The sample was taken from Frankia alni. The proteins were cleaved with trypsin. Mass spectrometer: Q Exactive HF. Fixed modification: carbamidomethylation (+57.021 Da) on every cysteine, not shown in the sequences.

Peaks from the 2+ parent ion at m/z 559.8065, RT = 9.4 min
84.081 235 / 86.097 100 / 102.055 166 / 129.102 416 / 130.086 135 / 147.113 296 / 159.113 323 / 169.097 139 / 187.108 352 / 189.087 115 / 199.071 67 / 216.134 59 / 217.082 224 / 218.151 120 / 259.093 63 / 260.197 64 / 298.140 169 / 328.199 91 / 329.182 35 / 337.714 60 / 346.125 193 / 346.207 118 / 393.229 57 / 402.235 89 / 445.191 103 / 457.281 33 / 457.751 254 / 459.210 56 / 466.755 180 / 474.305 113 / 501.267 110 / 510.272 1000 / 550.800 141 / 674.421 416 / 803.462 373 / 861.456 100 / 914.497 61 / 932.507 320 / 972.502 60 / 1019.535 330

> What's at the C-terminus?
Lysine, symbol K.

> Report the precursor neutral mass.
1117.598 Da, found by subtracting 1.00728 from the m/z and multiplying the difference by 2.

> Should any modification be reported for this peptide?
No.

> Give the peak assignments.
K-NH3 immonium 84.081; L/I immonium 86.097; E immonium 102.055; y1-H2O 129.102; y1-NH3 130.086; y1 147.113; a2 159.113; b2-H2O 169.097; b2 187.108; internal SE-CO 189.087; internal SE-H2O 199.071; internal SK 216.134; internal SE 217.082; y2 218.151; internal EE 259.093; b3-H2O 298.140; y3-H2O 328.199; y3-NH3 329.182; y6++ 337.714; internal SEE 346.125; y3 346.207; y7-H2O++ 393.229; y7++ 402.235; b4 445.191; y4-NH3 457.281; y8-H2O++ 457.751; internal SEEL 459.210; y8++ 466.755; y4 474.305; y9-H2O++ 501.267; y9++ 510.272; p-H2O++ 550.800; y6 674.421; y7 803.462; y8-H2O 914.497; y8 932.507; b9 972.502; y9 1019.535

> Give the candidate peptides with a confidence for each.
#1 VSEELSKQAK (99%)

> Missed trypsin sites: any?
The peptide has 1, after K7.

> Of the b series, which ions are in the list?
b2, b4 and b9.